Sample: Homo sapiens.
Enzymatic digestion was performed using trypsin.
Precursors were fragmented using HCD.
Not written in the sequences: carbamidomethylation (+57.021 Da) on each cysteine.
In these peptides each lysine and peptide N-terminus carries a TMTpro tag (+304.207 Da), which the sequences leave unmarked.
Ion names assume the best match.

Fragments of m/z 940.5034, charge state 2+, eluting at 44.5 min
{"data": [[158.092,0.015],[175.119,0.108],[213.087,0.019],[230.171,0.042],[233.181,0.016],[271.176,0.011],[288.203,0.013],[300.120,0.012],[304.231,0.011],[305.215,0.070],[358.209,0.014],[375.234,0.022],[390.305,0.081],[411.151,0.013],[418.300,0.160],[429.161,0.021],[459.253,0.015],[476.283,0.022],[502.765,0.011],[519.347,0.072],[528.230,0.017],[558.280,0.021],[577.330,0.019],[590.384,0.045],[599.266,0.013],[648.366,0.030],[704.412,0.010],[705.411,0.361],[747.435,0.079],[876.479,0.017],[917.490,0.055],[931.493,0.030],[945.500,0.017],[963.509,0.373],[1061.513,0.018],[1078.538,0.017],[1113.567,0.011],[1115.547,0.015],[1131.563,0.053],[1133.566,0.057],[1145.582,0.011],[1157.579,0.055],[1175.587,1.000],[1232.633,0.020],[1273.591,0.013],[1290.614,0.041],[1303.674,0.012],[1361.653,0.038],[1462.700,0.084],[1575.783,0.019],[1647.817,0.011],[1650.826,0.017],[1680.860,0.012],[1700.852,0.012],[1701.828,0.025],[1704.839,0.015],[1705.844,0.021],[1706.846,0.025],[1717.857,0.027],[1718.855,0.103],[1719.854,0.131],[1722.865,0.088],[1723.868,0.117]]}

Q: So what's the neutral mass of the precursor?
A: Computed: 1878.992 Da. Method: (m/z − 1.00728) × 2.

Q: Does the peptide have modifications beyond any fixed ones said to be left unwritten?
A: No, none to report.

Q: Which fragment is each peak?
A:
158.092  y1-NH3
175.119  y1
213.087  internal DP
271.176  y2-NH3
288.203  y2
300.120  internal PDS
305.215  intact tag
358.209  y3-NH3
375.234  y3
390.305  a1
418.300  b1
429.161  internal PDSE
459.253  y4-NH3
476.283  y4
519.347  b2
528.230  internal PDSEV
577.330  y5
590.384  b3
599.266  internal PDSEVA
648.366  y6
705.411  b4
747.435  y7
876.479  y8
917.490  b6
931.493  precursor-H2O²⁺
945.500  y9-H2O
963.509  y9
1061.513  y10-NH3
1078.538  y10
1115.547  b8-H2O
1133.566  b8
1157.579  y11-H2O
1175.587  y11
1232.633  b9
1273.591  y12-NH3
1290.614  y12
1303.674  b10
1361.653  y13
1462.700  y14

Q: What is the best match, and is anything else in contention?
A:
* LTADPDSEVATTSLR [99%]

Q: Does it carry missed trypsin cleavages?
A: There are none.